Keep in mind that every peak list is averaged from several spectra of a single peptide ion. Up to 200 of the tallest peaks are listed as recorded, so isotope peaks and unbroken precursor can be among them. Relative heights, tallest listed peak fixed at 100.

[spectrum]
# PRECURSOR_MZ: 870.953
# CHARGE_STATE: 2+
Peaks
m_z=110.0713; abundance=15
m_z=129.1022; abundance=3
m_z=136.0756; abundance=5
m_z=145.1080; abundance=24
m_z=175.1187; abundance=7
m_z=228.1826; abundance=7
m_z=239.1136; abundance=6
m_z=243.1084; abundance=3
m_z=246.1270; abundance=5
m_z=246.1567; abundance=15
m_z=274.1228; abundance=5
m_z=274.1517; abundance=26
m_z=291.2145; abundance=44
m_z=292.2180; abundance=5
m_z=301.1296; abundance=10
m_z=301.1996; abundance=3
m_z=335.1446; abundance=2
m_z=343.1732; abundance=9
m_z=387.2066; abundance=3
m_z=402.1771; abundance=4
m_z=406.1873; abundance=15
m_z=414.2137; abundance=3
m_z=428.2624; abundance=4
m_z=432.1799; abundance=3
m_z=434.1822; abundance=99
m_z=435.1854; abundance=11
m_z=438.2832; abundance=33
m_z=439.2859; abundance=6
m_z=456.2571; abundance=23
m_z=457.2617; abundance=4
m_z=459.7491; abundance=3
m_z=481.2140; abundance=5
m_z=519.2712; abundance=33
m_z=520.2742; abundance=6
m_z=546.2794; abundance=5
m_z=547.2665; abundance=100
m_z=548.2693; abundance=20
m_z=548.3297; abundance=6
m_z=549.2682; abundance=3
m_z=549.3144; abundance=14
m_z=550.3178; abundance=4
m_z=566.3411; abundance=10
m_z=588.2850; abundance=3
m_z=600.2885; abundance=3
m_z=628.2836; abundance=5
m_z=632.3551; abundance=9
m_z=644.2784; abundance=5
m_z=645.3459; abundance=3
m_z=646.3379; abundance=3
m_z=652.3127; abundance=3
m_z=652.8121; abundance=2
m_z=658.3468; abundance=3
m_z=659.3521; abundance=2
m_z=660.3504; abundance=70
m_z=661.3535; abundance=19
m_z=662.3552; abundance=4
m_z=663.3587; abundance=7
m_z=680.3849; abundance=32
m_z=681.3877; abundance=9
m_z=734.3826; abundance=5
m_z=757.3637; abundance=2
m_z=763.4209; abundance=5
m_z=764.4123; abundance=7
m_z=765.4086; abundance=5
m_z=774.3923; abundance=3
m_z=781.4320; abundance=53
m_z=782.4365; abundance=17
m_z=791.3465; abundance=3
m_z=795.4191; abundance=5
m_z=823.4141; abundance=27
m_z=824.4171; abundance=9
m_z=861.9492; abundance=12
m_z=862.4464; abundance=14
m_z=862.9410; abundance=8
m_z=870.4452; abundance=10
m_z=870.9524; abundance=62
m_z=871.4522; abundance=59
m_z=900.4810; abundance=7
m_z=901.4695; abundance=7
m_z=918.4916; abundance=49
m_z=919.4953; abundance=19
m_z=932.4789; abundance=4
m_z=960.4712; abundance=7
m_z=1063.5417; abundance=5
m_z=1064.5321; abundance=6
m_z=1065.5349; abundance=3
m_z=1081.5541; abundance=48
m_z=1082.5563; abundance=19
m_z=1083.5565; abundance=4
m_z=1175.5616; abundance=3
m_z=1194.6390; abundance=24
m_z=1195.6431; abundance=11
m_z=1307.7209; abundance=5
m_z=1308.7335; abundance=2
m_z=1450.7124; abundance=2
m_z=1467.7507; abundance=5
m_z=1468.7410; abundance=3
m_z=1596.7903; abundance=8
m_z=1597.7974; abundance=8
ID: [iTRAQ4plex]-EC[Carbamidomethyl]IIYHTNQFK[iTRAQ4plex]
Chance of being right: 99%
Calculated mass: 1739.8909 Da; Backbone bonds with an ion: 10 of 10; Source protein: Cytoadherence-linked asexual protein 3.1 (CLAG3.1, O77310); Position in protein: 412-422; Stretches of unproven order: none
Fragment assignments: 110.0713 imm(H), 136.0756 imm(Y), 145.1080 cleaved tag, 239.1136 internal HT, 243.1084 internal NQ, 246.1270 internal C[Carbamidomethyl]I-CO, 246.1567 a1, 274.1228 internal C[Carbamidomethyl]I, 274.1517 b1, 291.2145 y1, 292.2180 y1 M+1, 301.1296 internal YH, 387.2066 internal C[Carbamidomethyl]II, 402.1771 internal YHT, 406.1873 a2, 414.2137 internal IYH, 434.1822 b2, 435.1854 b2 M+1, 438.2832 y2, 439.2859 y2 M+1, 459.7491 y6^2+, 481.2140 internal HTNQ, 519.2712 a3, 520.2742 a3 M+1, 547.2665 b3, 548.2693 b3 M+1, 548.3297 y3-H2O, 549.2682 b3 M+2, 549.3144 y3-NH3, 550.3178 y3-NH3 M+1, 566.3411 y3, 588.2850 b8^2+, 632.3551 a4, 652.3127 b9^2+, 652.8121 b9^2+ M+1, 660.3504 b4, 661.3535 b4 M+1, 662.3552 b4 M+2, 663.3587 y4-NH3, 680.3849 y4, 681.3877 y4 M+1, 734.3826 y10^2+, 763.4209 y5-H2O, 764.4123 y5-NH3, 765.4086 y5-NH3 M+1, 781.4320 y5, 782.4365 y5 M+1, 795.4191 a5, 823.4141 b5, 824.4171 b5 M+1, 861.9492 precursor-H2O^2+, 862.4464 precursor-H2O^2+ M+1, 862.9410 precursor-H2O^2+ M+2, 870.9524 precursor^2+, 871.4522 precursor^2+ M+1, 900.4810 y6-H2O, 901.4695 y6-NH3, 918.4916 y6, 919.4953 y6 M+1, 932.4789 a6, 960.4712 b6, 1063.5417 y7-H2O, 1064.5321 y7-NH3, 1065.5349 y7-NH3 M+1, 1081.5541 y7, 1082.5563 y7 M+1, 1083.5565 y7 M+2, 1175.5616 b8, 1194.6390 y8, 1195.6431 y8 M+1, 1307.7209 y9, 1308.7335 y9 M+1, 1467.7507 y10, 1468.7410 y10 M+1

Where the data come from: This one is from Plasmodium falciparum. The method of fragmentation was HCD.